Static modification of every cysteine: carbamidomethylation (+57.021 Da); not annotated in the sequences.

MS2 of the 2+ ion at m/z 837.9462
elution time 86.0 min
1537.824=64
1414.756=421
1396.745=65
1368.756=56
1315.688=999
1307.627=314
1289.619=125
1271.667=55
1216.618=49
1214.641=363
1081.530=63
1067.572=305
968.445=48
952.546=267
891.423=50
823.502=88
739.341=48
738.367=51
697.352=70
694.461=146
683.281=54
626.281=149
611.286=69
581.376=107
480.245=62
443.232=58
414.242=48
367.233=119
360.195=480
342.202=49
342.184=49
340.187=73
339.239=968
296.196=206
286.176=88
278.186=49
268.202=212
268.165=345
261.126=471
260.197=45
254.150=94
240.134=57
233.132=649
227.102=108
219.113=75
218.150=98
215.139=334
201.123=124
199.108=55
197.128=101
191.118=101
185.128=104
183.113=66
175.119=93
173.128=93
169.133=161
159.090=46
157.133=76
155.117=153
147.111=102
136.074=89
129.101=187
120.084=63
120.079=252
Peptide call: M(ox)LVTFDEELRPLPV
Posterior probability: 0.99
Modifications: oxidation on M1 | Monoisotopic mass: 1673.8698 Da | Precursor error: +4.8 ppm | Matched intensity: 53% | From protein: 26S proteasome non-ATPase regulatory subunit 2 (PSMD2, Q13200) | Neutral mass: 1673.878 Da | Order not shown by the fragments: M1-L2, R10-L12, P13-V14
Fragment annotation: 120.08 -> imm(F), 173.13 -> int(VT-CO), 183.11 -> int(VT-H2O), 197.13 -> y(2)-H2O, 201.12 -> int(VT), 215.14 -> y(2), 233.13 -> a(2), 261.13 -> b(2), 296.20 -> b(3)-CH4SO, 342.18 -> b(3)-H2O, 360.20 -> b(3), 443.23 -> b(4)-H2O, 581.38 -> y(5), 694.46 -> y(6), 823.50 -> y(7), 952.55 -> y(8), 1067.57 -> y(9), 1214.64 -> y(10), 1315.69 -> y(11), 1396.75 -> y(12)-H2O, 1414.76 -> y(12)

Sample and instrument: The sample was sourced from Homo sapiens. Conditions of this sample: clinical group: histologically normal; time: fetal; material: liver; extract: basic reversed-phase peptide fractionation; method: basic reversed-phase fractionation, LTQ Orbitrap Elite; fraction: 18. Fragmentation type: HCD.